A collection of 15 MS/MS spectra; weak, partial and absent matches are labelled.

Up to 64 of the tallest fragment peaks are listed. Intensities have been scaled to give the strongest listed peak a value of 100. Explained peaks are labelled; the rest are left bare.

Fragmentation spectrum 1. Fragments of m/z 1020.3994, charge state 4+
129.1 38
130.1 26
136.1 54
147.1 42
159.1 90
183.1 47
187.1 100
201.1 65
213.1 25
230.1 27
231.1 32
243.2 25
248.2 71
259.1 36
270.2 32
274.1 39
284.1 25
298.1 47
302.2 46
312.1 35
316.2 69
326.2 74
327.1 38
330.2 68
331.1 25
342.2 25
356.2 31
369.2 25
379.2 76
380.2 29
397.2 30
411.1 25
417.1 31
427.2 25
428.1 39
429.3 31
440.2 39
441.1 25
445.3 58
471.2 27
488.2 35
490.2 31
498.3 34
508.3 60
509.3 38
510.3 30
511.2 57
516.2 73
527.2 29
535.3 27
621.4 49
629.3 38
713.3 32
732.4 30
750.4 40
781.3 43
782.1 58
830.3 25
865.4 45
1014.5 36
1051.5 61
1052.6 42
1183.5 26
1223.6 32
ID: unidentified

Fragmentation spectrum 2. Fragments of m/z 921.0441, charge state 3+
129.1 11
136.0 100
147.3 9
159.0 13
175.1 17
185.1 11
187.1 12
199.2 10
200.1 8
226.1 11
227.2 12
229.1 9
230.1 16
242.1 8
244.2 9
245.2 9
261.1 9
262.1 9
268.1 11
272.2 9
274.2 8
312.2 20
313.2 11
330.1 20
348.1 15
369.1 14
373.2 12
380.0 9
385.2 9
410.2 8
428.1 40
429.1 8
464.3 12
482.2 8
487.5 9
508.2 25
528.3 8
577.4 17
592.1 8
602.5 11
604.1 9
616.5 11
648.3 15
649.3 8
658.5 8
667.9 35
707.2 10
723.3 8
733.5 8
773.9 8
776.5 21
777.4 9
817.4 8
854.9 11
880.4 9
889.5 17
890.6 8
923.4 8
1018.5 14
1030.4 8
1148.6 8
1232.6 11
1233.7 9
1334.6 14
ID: no peptide assigned

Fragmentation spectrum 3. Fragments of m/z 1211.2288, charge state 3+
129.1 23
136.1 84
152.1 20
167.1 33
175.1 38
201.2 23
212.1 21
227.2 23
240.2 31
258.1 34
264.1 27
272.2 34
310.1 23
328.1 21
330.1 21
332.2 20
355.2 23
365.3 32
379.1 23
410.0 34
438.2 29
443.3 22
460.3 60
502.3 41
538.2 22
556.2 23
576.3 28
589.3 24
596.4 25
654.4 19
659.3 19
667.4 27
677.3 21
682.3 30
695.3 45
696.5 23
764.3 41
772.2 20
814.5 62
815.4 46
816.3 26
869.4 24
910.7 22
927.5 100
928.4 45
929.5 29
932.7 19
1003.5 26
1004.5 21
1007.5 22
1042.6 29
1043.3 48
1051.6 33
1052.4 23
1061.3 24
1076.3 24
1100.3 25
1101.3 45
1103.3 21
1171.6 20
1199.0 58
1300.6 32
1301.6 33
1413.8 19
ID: no reliable match

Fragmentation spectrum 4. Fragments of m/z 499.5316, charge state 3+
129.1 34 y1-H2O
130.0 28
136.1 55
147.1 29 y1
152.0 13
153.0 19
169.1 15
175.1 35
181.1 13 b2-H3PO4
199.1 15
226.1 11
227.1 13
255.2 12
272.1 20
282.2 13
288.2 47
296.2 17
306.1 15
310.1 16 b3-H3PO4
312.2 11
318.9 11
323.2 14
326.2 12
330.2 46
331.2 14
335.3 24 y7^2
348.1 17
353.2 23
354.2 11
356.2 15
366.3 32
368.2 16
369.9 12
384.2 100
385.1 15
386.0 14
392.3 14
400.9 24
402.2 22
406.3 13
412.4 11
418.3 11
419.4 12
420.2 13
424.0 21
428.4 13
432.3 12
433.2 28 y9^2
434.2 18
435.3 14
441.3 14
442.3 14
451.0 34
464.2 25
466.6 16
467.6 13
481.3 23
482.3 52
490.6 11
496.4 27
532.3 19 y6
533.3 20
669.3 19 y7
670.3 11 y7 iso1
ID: T(+79.97)PEGS(+79.97)PVHGSGPSK (99%)

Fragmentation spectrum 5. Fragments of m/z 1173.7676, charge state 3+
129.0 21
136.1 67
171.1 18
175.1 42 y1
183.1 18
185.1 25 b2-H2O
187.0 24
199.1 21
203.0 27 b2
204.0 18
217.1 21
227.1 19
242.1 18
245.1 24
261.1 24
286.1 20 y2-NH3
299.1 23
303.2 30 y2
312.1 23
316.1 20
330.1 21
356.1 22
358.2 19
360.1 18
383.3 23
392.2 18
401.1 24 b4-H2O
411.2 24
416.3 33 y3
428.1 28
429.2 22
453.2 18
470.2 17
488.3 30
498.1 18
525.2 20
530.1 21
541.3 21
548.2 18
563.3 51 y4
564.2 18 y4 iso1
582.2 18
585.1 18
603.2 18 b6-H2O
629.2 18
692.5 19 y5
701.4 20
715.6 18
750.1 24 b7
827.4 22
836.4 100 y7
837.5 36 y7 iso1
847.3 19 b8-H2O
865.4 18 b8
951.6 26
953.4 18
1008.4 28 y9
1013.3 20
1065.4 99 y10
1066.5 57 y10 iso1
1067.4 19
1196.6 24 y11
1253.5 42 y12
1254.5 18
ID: SDDTSDEDFVEEAGEEDGGS(+79.97)DGMGGDGSEFLQR (60%); else SDDTS(+79.97)DEDFVEEAGEEDGGSDGMGGDGSEFLQR (10%); else SDDT(+79.97)SDEDFVEEAGEEDGGSDGMGGDGSEFLQR (10%); else S(+79.97)DDTSDEDFVEEAGEEDGGSDGMGGDGSEFLQR (5%)
Positional isomers that this scan does not fully resolve.

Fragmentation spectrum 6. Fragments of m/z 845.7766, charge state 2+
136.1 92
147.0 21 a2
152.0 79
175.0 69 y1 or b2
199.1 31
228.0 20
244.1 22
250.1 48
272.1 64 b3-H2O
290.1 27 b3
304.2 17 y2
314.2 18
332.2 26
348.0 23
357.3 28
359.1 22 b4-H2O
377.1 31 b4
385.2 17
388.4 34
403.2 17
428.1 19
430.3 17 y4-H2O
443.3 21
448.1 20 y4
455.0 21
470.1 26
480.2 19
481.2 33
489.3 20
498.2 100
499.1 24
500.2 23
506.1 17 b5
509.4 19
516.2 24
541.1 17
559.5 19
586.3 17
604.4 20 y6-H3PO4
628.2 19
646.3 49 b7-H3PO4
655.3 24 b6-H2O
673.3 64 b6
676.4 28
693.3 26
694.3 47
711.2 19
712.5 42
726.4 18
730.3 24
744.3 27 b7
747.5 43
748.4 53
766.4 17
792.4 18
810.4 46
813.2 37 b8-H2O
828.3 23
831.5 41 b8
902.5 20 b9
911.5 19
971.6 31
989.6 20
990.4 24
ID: SSDSES(+79.97)ASASS(+79.97)SGSER (25%); else SSDSES(+79.97)ASASSS(+79.97)GSER (15%); else SSDSES(+79.97)ASAS(+79.97)SSGSER (10%); else SSDSESAS(+79.97)ASS(+79.97)SGSER (10%)
Positional isomers that this scan does not fully resolve.

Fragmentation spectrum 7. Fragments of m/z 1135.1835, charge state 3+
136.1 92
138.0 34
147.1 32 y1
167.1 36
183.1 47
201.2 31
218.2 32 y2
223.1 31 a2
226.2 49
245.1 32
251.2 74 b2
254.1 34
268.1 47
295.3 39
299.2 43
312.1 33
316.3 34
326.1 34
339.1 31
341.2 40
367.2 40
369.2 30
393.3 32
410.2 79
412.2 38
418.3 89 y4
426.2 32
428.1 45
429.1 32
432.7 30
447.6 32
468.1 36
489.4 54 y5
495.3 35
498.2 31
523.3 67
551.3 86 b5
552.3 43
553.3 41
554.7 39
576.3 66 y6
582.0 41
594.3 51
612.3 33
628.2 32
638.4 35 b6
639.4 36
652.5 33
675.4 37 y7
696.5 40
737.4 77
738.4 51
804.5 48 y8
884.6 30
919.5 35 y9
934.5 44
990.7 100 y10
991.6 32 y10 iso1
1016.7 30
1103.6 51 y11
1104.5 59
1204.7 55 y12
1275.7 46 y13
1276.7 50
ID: HLSNVSSTGS(+79.97)IDMVDS(+79.97)PQLATLADEVSASLAK (25%); else HLSNVSS(+79.97)TGSIDMVDS(+79.97)PQLATLADEVSASLAK (25%); else HLSNVSST(+79.97)GSIDMVDS(+79.97)PQLATLADEVSASLAK (15%); else HLSNVSS(+79.97)TGS(+79.97)IDMVDSPQLATLADEVSASLAK (10%)
Positional isomers that this scan does not fully resolve.

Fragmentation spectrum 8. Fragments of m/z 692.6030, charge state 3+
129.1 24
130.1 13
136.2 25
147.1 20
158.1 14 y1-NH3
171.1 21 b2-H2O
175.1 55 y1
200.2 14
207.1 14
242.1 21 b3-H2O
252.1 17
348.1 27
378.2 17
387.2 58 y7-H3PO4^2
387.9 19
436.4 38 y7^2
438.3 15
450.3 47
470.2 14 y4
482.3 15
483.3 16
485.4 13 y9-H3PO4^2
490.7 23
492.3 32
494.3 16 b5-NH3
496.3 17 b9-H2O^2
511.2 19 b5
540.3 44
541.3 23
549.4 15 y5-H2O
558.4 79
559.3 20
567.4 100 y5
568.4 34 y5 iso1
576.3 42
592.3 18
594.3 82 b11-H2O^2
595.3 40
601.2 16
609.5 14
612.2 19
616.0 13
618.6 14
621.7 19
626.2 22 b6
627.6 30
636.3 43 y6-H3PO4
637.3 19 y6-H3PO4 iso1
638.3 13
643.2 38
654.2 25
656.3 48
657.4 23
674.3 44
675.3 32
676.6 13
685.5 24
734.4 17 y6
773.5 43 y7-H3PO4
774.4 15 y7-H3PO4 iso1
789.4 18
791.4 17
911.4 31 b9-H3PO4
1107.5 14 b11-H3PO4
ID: STANHDSES(+79.97)PVHS(+79.97)PSAHR (70%); else STANHDS(+79.97)ESPVHS(+79.97)PSAHR (20%)
Positional isomers that this scan does not fully resolve.

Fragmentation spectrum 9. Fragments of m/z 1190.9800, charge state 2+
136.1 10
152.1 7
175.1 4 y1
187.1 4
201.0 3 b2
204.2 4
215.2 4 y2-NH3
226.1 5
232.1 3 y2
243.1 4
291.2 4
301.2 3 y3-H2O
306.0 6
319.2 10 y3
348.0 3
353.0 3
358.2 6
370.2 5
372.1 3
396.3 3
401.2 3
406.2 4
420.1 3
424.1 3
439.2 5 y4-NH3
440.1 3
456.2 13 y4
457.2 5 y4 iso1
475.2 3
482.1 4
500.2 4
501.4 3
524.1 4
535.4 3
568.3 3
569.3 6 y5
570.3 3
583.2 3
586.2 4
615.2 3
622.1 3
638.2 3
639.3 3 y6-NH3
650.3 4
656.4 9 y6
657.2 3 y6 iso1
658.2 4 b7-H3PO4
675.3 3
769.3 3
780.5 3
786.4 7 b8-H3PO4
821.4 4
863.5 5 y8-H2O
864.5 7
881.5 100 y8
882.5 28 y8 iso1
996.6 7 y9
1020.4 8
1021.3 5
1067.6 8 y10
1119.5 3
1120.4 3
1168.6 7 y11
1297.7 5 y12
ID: AESES(+79.97)DGQAEETADPQSLHSGR (55%); else AES(+79.97)ESDGQAEETADPQSLHSGR (40%)
Positional isomers that this scan does not fully resolve.

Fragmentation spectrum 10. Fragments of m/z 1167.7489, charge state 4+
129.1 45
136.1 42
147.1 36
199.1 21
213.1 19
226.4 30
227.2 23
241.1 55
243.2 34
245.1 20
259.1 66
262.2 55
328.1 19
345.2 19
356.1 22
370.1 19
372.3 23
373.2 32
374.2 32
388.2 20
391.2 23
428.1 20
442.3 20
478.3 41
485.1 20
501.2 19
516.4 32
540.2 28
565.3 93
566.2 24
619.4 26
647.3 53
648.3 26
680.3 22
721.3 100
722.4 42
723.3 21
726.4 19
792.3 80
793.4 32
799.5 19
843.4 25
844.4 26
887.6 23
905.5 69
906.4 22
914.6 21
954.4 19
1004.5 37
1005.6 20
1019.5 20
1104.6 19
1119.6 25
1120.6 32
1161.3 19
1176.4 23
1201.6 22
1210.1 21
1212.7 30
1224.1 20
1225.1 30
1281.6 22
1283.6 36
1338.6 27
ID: none found

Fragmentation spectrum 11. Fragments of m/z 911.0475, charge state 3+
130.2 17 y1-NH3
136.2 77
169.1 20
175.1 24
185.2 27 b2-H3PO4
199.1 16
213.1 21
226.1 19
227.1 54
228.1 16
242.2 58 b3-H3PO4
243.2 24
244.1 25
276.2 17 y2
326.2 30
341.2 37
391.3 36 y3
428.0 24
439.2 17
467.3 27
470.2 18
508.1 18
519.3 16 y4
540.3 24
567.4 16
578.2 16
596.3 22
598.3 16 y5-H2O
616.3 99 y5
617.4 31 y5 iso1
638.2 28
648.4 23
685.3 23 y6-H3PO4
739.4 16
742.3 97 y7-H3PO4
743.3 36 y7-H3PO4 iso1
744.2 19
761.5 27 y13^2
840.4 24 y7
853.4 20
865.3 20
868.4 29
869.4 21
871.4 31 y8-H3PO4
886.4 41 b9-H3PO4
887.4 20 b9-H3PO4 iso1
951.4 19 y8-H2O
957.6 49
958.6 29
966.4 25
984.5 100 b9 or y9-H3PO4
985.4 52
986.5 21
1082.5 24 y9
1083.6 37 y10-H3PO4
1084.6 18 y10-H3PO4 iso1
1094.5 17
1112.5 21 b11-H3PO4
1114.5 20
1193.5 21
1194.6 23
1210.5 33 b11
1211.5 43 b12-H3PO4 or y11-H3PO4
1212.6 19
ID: TT(+79.97)GSPSDEEPEVLQVLEGS(+79.97)PQDEK (35%); else T(+79.97)TGSPSDEEPEVLQVLEGS(+79.97)PQDEK (30%); else TTGS(+79.97)PSDEEPEVLQVLEGS(+79.97)PQDEK (20%); else TTGSPS(+79.97)DEEPEVLQVLEGS(+79.97)PQDEK (15%)
Positional isomers that this scan does not fully resolve.

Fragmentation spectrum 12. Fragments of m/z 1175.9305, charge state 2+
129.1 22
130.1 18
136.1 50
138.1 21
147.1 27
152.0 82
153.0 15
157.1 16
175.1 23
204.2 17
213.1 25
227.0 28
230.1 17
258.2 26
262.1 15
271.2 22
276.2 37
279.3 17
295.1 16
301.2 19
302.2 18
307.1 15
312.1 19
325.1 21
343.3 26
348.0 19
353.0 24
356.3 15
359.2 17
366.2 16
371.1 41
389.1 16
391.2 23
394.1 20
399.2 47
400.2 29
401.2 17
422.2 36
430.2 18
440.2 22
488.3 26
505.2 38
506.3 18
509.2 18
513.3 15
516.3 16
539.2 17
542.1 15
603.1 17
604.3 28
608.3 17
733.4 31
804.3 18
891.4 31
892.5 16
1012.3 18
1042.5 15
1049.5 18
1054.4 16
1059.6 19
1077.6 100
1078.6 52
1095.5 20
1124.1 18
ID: no peptide assigned

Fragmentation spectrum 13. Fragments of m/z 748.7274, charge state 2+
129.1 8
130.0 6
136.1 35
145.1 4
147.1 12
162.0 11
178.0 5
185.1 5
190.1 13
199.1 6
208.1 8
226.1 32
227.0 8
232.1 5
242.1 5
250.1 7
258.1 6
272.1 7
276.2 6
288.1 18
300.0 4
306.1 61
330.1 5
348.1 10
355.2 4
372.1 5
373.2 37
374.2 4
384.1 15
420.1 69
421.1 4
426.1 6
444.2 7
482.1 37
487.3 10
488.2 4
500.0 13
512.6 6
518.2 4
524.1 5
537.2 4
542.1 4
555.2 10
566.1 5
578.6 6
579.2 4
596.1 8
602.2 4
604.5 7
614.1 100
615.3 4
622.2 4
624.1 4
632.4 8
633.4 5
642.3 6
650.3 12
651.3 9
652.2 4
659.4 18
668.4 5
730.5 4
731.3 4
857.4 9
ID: unidentified

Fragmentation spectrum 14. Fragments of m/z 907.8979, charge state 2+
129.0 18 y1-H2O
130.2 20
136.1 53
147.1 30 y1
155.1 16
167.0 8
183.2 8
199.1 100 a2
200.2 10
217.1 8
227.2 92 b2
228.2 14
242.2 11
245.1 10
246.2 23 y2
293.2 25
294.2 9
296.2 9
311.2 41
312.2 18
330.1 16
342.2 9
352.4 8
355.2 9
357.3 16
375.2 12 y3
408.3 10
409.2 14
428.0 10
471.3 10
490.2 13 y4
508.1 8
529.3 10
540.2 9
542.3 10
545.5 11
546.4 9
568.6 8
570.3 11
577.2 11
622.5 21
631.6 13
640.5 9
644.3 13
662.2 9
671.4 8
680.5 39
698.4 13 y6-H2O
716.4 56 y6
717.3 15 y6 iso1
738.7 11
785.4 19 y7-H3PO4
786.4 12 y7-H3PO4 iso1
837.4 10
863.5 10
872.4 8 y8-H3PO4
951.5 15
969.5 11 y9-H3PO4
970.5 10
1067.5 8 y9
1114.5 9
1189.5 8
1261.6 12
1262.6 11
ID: LLLPGSS(+79.97)PSS(+79.97)PEDEVK (65%); else LLLPGSS(+79.97)PS(+79.97)SPEDEVK (15%); else LLLPGS(+79.97)SPSS(+79.97)PEDEVK (10%)
Positional isomers that this scan does not fully resolve.

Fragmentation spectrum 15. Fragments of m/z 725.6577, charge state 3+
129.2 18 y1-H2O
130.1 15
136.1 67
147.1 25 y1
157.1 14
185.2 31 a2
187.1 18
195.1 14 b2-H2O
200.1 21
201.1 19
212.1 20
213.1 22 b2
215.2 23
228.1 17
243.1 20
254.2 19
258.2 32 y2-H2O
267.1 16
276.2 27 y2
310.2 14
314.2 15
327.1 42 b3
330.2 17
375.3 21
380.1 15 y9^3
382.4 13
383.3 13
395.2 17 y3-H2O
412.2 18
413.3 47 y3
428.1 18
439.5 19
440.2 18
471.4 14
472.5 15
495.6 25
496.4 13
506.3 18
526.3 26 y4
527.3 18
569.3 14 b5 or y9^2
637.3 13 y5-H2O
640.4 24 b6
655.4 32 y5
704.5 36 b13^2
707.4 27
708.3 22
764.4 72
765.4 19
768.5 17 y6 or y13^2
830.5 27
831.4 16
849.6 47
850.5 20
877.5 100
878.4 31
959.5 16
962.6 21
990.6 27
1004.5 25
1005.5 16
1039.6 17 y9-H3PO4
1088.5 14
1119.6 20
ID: DPNIEALNGNSS(+79.97)DIEIHEK (60%); else DPNIEALNGNS(+79.97)SDIEIHEK (40%)
Positional isomers that this scan does not fully resolve.

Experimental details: The sample under study is from Mus musculus. The spectra were recorded on Orbitrap Fusion Lumos. Fragment m/z values are accurate only to about 0.5.